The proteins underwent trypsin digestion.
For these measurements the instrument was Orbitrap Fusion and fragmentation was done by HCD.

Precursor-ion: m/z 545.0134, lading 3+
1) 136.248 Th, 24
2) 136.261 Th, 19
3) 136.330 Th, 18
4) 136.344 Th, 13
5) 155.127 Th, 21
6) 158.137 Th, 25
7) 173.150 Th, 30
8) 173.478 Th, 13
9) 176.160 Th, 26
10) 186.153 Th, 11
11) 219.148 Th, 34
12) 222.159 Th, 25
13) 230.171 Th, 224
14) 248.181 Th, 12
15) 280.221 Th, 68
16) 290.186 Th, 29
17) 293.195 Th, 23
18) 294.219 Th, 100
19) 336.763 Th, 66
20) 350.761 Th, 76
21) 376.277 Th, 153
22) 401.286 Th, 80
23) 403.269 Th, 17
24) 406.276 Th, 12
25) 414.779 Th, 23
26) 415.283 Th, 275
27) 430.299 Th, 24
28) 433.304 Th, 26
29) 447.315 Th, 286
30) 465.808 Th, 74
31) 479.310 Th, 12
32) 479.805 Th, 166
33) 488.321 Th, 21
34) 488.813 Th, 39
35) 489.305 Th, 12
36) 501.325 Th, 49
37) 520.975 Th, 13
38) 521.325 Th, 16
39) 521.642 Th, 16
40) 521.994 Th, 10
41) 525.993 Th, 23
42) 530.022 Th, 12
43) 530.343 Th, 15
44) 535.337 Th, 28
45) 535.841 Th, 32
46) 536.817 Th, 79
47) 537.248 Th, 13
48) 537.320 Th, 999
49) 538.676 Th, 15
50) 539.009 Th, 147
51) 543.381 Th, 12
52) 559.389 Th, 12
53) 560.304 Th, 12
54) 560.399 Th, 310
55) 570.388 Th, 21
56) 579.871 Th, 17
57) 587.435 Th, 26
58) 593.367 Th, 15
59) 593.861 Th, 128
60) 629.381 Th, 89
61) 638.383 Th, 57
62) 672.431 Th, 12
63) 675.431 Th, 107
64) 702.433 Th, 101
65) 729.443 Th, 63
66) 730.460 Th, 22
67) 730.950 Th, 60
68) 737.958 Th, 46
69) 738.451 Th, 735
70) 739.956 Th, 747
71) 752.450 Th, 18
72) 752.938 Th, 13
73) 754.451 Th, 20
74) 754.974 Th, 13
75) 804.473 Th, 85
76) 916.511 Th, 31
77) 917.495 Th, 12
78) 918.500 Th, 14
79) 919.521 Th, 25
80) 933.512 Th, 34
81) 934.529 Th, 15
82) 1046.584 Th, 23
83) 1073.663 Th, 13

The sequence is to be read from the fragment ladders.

For the precursor at m/z 545.0134 in charge state 3+, the neutral mass is 1632.018 Da.

With water plus a proton (19.018) as the starting point, the y ladder from the C-terminus reads:
y1 376.277: +357.259 = K(+229.16)
y2 447.315: +71.038 = A
y3 560.399: +113.084 = L/I
y4 675.431: +115.032 = D
y5 804.473: +129.042 = E
y6 933.512: +129.039 = E
Interval from the last y ion to the full peptide (MH+): 699.51 = a gap that may be K(+229.16) + L/I, after taking off the terminal +229.16 (this step gives no order)

From these steps alone: [gap 699.51]EEDLAK(+229.16). Mass does not tell L from I, so L stands for either.

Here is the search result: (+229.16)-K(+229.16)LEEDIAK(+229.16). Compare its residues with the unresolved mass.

The gap of 699.51 is (+229.16)-K(+229.16)L, calculated 699.505.
The whole peptide comes to 1632.007 Da, against 1632.018 measured.

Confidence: fairly confident, 90%
Peak identities: 230.171 (intact tag) | 294.219 (b1++) | 350.761 (b2++) | 376.277 (y1+) | 406.276 (b3-H2O++) | 415.283 (b3++) | 447.315 (y2+) | 479.805 (b4++) | 537.320 (b5++) | 539.009 (prec-H2O+++) | 543.381 (y3-NH3+) | 560.399 (y3+) | 587.435 (b1+) | 593.861 (b6++) | 629.381 (b7++) | 675.431 (y4+) | 804.473 (y5+) | 933.512 (y6+)